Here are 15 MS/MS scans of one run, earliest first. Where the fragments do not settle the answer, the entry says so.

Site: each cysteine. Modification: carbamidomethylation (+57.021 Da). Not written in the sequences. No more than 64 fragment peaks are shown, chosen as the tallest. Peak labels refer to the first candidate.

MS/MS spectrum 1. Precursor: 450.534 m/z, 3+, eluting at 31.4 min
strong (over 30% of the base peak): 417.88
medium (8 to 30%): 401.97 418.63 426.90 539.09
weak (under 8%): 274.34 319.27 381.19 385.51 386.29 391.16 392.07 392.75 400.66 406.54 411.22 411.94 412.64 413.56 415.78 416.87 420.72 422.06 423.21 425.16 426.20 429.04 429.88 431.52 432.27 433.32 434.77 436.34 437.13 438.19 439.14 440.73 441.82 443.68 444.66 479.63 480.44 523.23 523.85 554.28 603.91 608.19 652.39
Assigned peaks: -
Candidate peptides: no confident match

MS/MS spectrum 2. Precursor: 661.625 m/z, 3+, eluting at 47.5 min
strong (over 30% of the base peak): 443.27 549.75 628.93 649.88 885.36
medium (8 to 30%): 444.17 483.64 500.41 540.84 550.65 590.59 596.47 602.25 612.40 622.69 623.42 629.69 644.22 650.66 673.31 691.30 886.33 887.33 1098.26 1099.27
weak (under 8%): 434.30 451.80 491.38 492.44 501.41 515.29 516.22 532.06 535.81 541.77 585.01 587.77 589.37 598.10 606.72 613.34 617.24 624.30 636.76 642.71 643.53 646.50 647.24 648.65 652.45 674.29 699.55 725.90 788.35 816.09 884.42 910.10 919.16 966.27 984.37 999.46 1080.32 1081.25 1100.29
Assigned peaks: {"y5": 515.29, "y6 +S": 602.25, "y7 +A": 673.31, "y8 +D": 788.35, "y9 +P": 885.36, "y9(2+)": 443.27, "y10 +N": 999.46, "y10(2+)": 500.41, "y16(2+)": 884.42, "b8": 984.37, "b9 +N": 1098.26, "b9(2+)": 549.75, "b12(2+) +PDA": 691.30, "b8-H2O": 966.27, "b9-H2O(2+)": 540.84, "b11-H3PO4(2+)": 606.72, "p-H3PO4(3+)": 628.93, "y7 isotope": 674.29, "b9 isotope": 1099.27}
Candidate peptides:
1. KSHS(ph)S(ph)PSLNPDASPVTAK, 60%
2. KS(ph)HSS(ph)PSLNPDASPVTAK, 25%
3. KS(ph)HS(ph)SPSLNPDASPVTAK, 5%
The doubt is over which residue is modified.
Source protein: PH and SEC7 domain-containing protein 3 (Psd3, Q2PFD7); Location: 997-1014

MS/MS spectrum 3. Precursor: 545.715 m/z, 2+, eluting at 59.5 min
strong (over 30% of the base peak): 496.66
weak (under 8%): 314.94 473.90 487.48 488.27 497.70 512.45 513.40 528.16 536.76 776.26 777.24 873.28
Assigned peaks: -
Candidate peptides: unassigned

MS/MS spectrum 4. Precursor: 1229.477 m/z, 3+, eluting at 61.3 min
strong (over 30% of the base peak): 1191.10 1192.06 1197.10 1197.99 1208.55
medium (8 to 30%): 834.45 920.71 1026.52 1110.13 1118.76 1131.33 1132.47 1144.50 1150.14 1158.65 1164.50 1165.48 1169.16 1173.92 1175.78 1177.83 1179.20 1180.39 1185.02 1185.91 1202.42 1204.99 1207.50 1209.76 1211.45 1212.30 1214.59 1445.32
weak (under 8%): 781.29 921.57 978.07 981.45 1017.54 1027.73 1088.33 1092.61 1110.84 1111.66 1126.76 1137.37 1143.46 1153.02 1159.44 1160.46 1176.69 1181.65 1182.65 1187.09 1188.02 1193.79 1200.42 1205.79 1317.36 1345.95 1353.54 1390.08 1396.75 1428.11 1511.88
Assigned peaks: {"y7": 834.45, "y8 +M(ox)": 981.45, "y10 +PE": 1207.50, "y17(2+)": 978.07, "y18(2+) +P": 1026.52, "y19(2+) +S(ph)": 1110.13, "b7": 781.29, "y20-H2O(2+)": 1158.65, "b23-H3PO4(2+)": 1191.10, "p-H3PO4(3+)": 1197.10}
Candidate peptides:
1. GPSS(ph)QEDESGGLEDS(ph)PDRGACSTPEM(ox)PQFESVK, 35%
2. GPS(ph)SQEDESGGLEDS(ph)PDRGACSTPEM(ox)PQFESVK, 30%
3. GPSSQEDES(ph)GGLEDS(ph)PDRGACSTPEM(ox)PQFESVK, 5%
4. something unlisted, 30%
The doubt is over which residue is modified.

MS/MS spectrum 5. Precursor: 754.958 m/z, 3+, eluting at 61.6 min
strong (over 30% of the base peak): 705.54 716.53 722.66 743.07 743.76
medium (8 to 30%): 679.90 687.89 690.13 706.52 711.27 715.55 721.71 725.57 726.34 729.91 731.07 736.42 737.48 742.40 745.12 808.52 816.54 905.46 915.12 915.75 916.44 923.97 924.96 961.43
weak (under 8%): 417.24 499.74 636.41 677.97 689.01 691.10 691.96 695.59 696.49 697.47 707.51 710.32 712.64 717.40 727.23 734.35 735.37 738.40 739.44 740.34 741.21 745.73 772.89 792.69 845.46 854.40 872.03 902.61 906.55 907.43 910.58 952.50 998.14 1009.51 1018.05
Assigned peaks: {"y11(2+)": 679.90, "y12(2+) +L": 736.42, "y14(2+) +SG": 808.52, "y16(2+) +SQ": 915.75, "b9": 905.46, "b13(2+)": 687.89, "p-H3PO4(3+)": 722.66, "b9 isotope": 906.55}
Candidate peptides:
1. GDM(ox)ISQSGLS(ph)NSTESLDS(ph)MK, 30%
2. GDM(ox)ISQSGLS(ph)NSTES(ph)LDSMK, 20%
3. GDM(ox)ISQSGLSNS(ph)TESLDS(ph)MK, 10%
4. GDM(ox)ISQSGLSNS(ph)TES(ph)LDSMK, 10%
5. something unlisted, 30%
The doubt is over which residue is modified.

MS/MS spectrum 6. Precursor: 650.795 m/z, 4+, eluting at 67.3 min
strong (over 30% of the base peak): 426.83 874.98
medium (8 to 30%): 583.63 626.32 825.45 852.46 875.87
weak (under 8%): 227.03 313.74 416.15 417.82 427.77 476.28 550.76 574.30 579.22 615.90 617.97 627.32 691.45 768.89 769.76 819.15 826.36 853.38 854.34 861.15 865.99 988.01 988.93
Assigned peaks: {"y6": 626.32, "y6(2+)": 313.74, "y8 +PE": 852.46, "b13(2+)": 768.89, "b14(2+) +L": 825.45, "b15(2+) +V": 874.98, "y12(3+) or y8(2+)": 426.83, "b15(3+) or b16-H3PO4(3+)": 583.63, "y6 isotope": 627.32, "y8 isotope": 853.38}
Candidate peptides:
1. KGS(ph)S(ph)EESVDEDRGLVPEPLPTAK, 35%
2. KGS(ph)SEES(ph)VDEDRGLVPEPLPTAK, 30%
3. KGSS(ph)EES(ph)VDEDRGLVPEPLPTAK, 25%
The doubt is over which residue is modified.
Source protein: Ankyrin-2 (Ank2, Q8C8R3); Location: 1697-1719

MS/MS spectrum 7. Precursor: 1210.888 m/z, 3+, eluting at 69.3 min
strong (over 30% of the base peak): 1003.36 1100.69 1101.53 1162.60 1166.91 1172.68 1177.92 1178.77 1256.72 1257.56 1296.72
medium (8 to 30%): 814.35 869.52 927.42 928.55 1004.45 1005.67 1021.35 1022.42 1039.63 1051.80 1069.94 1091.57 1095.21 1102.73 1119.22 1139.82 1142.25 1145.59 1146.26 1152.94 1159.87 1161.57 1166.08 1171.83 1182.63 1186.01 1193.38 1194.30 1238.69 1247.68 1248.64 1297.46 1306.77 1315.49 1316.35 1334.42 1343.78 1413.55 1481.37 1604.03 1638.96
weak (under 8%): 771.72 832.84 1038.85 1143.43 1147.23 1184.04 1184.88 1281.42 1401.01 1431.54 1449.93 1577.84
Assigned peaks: {"y7": 814.35, "y8 +L": 927.42, "y19(2+)": 1100.69, "y22(2+) +PNT": 1256.72, "y29(2+)": 1604.03, "b13": 1431.54, "b21(2+)": 1166.08, "b10-H3PO4": 1021.35, "b24-H2O(2+)": 1343.78, "y15(2+) or b24-H3PO4(3+)": 869.52, "y12 or b13-H2O": 1413.55, "p-H3PO4(3+)": 1177.92, "y8 isotope": 928.55, "b10-H3PO4 isotope": 1022.42}
Candidate peptides:
1. EKS(ph)PPDQSAVPNTPPST(ph)PVKLEEDLPQEPTSR, 45%
2. EKS(ph)PPDQSAVPNTPPS(ph)TPVKLEEDLPQEPTSR, 25%
3. EKSPPDQS(ph)AVPNTPPST(ph)PVKLEEDLPQEPTSR, 5%
4. something unlisted, 25%
The doubt is over which residue is modified.

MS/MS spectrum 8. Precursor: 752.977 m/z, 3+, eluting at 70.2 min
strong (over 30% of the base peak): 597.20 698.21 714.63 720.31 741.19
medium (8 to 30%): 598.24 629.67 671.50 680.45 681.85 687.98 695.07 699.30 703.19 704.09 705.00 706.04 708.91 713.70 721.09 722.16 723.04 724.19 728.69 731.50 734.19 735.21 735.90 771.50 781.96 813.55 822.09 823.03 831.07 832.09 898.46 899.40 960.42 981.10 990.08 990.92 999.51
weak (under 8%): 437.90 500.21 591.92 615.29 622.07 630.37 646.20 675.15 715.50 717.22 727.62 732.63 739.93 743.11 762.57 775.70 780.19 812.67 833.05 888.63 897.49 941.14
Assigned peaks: {"y5": 597.20, "y6 +T": 698.21, "y8 +SL": 898.46, "y9 +T": 999.51, "y13(2+)": 775.70, "y17(2+)": 990.08, "b10(2+)": 629.67, "b11(2+) +T": 680.45, "b14(2+) +SLT": 831.07, "y17-H3PO4(2+)": 941.14, "b13-H3PO4(2+)": 731.50, "b14-H3PO4(2+)": 781.96, "y18(3+) or b12-H2O(2+)": 714.63, "p-H3PO4(3+)": 720.31, "y5 isotope": 598.24, "y6 isotope": 699.30, "y8 isotope": 899.40}
Candidate peptides:
1. DYGEELRS(ph)PMTSLTPGES(ph)K, 90%
Source protein: Synaptotagmin-11 (Syt11, Q9R0N3); Location: 126-144; Stretches of unproven order: D1-Y2, G3-L6, R7-M10, S12-L13, P15-K19

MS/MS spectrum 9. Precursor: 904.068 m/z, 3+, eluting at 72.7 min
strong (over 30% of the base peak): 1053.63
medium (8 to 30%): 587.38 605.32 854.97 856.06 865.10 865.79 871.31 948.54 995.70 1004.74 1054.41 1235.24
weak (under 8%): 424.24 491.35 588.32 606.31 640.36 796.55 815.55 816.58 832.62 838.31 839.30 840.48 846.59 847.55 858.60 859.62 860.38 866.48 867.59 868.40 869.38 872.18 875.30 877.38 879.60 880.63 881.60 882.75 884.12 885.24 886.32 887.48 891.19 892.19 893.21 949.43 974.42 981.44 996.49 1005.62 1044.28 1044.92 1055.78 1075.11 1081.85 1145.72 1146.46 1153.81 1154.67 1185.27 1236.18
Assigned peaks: {"y6": 640.36, "y9 +PED": 981.44, "y19(2+)": 948.54, "y21(2+) +PI": 1053.63, "y24(2+) +YSI": 1235.24, "b6": 605.32, "b11": 1146.46, "b18(2+)": 865.79, "y18-H3PO4(2+)": 856.06, "b6-H2O": 587.38, "y20(2+) or y21-H3PO4(2+)": 1004.74, "p-H3PO4(3+)": 871.31, "b6-H2O isotope": 588.32, "b6 isotope": 606.31}
Candidate peptides:
1. GAIYSIPISEDGGGGSS(ph)TPEDPAEAPR, 30%
2. GAIYSIPISEDGGGGSST(ph)PEDPAEAPR, 30%
3. GAIYSIPISEDGGGGS(ph)STPEDPAEAPR, 30%
The doubt is over which residue is modified.
Source protein: Brevican core protein (Bcan, Q61361); Location: 398-424

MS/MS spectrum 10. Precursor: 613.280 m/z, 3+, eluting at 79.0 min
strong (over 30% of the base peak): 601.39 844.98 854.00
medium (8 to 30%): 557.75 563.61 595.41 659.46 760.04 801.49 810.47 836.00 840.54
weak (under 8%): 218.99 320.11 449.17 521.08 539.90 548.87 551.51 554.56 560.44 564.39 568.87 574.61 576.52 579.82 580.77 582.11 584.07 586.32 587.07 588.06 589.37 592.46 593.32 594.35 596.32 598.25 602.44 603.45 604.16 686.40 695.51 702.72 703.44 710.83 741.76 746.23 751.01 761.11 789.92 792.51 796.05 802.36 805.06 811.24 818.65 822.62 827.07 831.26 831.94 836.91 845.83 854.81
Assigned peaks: {"y2 +SL": 218.99, "y3 +T": 320.11, "y12(2+)": 659.46, "y15(2+) +SSS": 789.92, "y16(2+) +T": 840.54, "b6": 521.08, "b12(2+)": 595.41, "b15(2+) +SLE": 760.04, "b16(2+) +T": 810.47, "b17(2+) +S": 854.00, "y17-H3PO4(2+)": 827.07, "b15-H3PO4(2+)": 710.83, "b16-H2O(2+)": 801.49, "b17-H3PO4(2+)": 805.06, "b17-H2O(2+)": 844.98}
Candidate peptides:
1. SATSSSPGS(ph)PIHSLETSL, 75%
2. SATSSS(ph)PGSPLHSLETSL, 15%
3. SATSSSPGSPIHS(ph)LETSL, 5%

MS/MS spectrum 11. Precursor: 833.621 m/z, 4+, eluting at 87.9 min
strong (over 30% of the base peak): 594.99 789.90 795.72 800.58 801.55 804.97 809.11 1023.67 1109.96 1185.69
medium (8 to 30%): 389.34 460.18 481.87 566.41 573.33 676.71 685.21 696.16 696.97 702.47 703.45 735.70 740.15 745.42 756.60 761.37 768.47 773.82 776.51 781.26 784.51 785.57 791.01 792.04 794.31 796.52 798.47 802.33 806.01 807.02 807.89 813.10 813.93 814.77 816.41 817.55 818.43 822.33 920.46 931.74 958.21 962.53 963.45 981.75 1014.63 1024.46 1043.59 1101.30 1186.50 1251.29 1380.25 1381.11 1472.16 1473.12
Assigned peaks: {"y3 +LEK": 389.34, "y4 +A": 460.18, "y5 +L": 573.33, "y6 +E": 702.47, "y8 +ME": 962.53, "y8(2+)": 481.87, "y10(2+) +PE": 594.99, "y18(2+)": 1101.30, "b16(2+)": 931.74, "b20(2+)": 1185.69, "b21(2+) +M": 1251.29, "b23(2+) +EE": 1380.25, "b13-H3PO4(2+)": 696.16, "b18-H3PO4(2+)": 1023.67, "y13(2+) or b14-H2O(2+)": 800.58, "b25(2+) or y25-H2O(2+)": 1472.16, "p-H3PO4(4+)": 809.11, "y8 isotope": 963.45}
Candidate peptides:
1. KLES(ph)PPPSTNPFLEDETT(ph)PEMEELALEK, 65%
2. KLESPPPS(ph)TNPFLEDETT(ph)PEMEELALEK, 15%
3. KLESPPPST(ph)NPFLEDETT(ph)PEMEELALEK, 5%
4. something unlisted, 15%
The doubt is over which residue is modified.
Source protein: Vacuolar protein sorting-associated protein 53 homolog (Vps53, Q8CCB4); Location: 374-401

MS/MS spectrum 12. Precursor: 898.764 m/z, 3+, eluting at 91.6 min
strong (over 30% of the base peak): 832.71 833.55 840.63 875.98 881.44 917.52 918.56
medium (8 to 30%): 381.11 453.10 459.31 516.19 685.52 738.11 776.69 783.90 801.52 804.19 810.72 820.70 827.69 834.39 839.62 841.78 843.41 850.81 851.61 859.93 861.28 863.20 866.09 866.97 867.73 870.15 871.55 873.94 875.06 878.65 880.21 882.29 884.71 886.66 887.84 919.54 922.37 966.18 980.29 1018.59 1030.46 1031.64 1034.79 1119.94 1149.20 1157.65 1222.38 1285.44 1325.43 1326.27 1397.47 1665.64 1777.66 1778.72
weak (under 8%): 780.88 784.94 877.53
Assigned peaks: {"y8": 820.70, "y9 +P": 917.52, "y9(2+)": 459.31, "y10 +L": 1030.46, "y13(2+) +PEL": 685.52, "y19(2+)": 1018.59, "y21(2+) +PT(ph)": 1157.65, "b4": 381.11, "b12": 1325.43, "b14(2+) +PE": 776.69, "b15(2+) +L": 832.71, "b16 +L": 1777.66, "b15-H3PO4(2+)": 783.90, "b16-H3PO4(2+)": 840.63, "p-H3PO4(3+)": 866.09, "b16 isotope": 1778.72}
Candidate peptides:
1. GIPLPT(ph)GDTS(ph)PEPELLPGDPLPPPK, 65%
2. GIPLPTGDT(ph)S(ph)PEPELLPGDPLPPPK, 20%
3. something unlisted, 15%
The doubt is over which residue is modified.
Source protein: Eukaryotic translation initiation factor 3 subunit G (Eif3g, Q9Z1D1); Location: 33-57

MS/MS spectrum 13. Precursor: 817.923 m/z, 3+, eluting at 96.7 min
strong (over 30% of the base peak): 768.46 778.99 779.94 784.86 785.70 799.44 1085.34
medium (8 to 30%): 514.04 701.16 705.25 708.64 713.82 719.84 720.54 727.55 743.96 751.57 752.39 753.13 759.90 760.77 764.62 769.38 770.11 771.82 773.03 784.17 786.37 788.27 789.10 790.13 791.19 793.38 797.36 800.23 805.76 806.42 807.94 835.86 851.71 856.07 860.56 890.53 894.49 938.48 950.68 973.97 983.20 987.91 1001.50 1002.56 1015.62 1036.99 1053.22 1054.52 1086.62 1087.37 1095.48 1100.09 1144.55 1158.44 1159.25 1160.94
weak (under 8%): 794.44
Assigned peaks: -
Candidate peptides: unknown

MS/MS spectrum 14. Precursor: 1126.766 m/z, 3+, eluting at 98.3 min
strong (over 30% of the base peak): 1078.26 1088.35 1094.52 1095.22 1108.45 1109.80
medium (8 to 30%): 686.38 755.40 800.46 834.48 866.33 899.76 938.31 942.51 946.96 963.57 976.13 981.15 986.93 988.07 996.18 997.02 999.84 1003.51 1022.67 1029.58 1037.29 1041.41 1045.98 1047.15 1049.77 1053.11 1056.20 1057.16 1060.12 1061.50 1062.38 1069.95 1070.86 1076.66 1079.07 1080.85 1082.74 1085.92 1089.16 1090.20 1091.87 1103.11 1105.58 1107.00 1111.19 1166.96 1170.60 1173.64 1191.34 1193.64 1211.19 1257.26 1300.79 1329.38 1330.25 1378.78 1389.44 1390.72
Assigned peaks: -
Candidate peptides: no reliable match

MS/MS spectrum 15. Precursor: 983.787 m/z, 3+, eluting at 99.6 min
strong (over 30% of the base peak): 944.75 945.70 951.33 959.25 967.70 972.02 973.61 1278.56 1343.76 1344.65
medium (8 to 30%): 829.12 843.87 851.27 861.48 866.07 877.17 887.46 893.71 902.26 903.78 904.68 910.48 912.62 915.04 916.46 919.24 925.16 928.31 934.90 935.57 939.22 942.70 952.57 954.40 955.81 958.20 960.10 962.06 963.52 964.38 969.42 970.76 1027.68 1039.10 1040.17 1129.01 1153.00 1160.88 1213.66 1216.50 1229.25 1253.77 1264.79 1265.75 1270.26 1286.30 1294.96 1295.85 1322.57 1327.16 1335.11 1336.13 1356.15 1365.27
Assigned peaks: -
Candidate peptides: no reliable match

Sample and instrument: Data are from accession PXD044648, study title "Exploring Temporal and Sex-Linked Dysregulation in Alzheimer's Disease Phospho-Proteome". The sample was prepared from Mus musculus. The sample: material: hippocampus; time: 9 months of age; extract: TiO2-enriched phosphopeptides. The digestion used trypsin. Acquired on LTQ Orbitrap Elite with CID. The fragment scans are low resolution (about ±0.5 m/z).